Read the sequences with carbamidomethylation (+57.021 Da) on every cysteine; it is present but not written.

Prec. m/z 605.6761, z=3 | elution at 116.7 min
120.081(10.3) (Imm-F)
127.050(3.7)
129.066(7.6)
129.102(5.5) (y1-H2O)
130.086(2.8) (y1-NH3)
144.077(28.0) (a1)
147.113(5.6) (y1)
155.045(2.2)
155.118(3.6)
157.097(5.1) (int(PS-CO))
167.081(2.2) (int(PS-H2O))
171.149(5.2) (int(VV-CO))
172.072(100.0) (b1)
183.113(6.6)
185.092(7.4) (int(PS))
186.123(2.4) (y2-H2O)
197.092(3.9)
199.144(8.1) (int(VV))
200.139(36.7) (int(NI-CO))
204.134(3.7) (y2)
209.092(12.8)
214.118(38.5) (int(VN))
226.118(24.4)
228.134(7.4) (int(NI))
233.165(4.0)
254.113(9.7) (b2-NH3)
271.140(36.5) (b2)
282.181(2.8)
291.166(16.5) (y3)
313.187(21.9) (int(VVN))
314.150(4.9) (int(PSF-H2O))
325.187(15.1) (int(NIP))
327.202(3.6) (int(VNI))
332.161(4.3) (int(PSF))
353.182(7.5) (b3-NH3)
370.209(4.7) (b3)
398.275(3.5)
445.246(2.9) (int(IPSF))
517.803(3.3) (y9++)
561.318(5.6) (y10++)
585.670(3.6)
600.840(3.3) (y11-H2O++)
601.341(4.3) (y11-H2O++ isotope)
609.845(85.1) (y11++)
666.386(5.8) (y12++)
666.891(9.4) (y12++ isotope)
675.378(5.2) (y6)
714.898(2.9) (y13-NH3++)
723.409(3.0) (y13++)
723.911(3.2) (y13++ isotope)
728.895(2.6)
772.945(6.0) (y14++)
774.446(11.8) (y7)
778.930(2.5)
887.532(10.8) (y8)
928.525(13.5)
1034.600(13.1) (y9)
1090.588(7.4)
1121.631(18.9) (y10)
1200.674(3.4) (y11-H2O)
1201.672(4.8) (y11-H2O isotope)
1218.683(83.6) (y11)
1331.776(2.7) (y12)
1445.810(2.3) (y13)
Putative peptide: [+43.0058]-QVVNIPSFIVRLDSGK (fairly high)
Elemental formula: C81H135N23O24 | Theoretical neutral mass: 1814.0050 Da | Precursor error: +0.8 ppm | Bonds covered: 13 of 15 | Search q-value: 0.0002 | Organism: Trichoplusia ni

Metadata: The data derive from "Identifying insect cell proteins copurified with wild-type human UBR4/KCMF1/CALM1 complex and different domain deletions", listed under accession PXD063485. Origin (species): Trichoplusia ni. The sample: strain: High Five cells; material: purified recombinant human UBR4/KCMF1/CALM1 complex with copurified insect proteins; extract: HisTrap affinity and size-exclusion purification. Proteolysis was carried out with trypsin. MS instrument: Orbitrap Exploris 480 | fragmentation: HCD.